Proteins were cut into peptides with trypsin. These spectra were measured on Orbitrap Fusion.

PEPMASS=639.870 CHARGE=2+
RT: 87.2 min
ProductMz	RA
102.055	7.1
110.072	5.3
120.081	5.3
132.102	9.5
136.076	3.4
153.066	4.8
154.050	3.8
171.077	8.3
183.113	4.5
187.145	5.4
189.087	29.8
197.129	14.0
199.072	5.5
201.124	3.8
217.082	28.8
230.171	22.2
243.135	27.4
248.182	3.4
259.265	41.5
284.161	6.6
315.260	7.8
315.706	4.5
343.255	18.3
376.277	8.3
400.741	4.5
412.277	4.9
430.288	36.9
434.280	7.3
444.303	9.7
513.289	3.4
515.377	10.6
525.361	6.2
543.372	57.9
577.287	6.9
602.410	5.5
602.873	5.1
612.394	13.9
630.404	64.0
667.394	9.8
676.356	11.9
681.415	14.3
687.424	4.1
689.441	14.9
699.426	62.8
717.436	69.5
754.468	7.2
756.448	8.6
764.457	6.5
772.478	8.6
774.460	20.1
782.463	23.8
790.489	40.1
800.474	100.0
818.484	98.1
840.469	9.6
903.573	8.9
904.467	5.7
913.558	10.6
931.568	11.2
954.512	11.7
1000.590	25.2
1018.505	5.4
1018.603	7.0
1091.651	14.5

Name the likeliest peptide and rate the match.
[TMT6plex]-LSLSSTISEL (firm)

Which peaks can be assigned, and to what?
mz,ion
132.102,y1
343.255,b1
430.288,b2
543.372,b3
630.404,b4
717.436,b5
818.484,b6
931.568,b7
1018.603,b8
243.135,y2-H2O
412.277,b2-H2O
525.361,b3-H2O
612.394,b4-H2O
699.426,b5-H2O
800.474,b6-H2O
913.558,b7-H2O
1000.590,b8-H2O
315.260,a1
515.377,a3
602.410,a4
689.441,a5
790.489,a6
903.573,a7
171.077,ST-H2O internal
183.113,SL-H2O internal
189.087,ST internal
199.072,SE-H2O internal
201.124,SL internal
217.082,SE internal
102.055,immonium E
230.171,tag ion

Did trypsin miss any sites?
Missed sites: 0.

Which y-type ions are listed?
y1.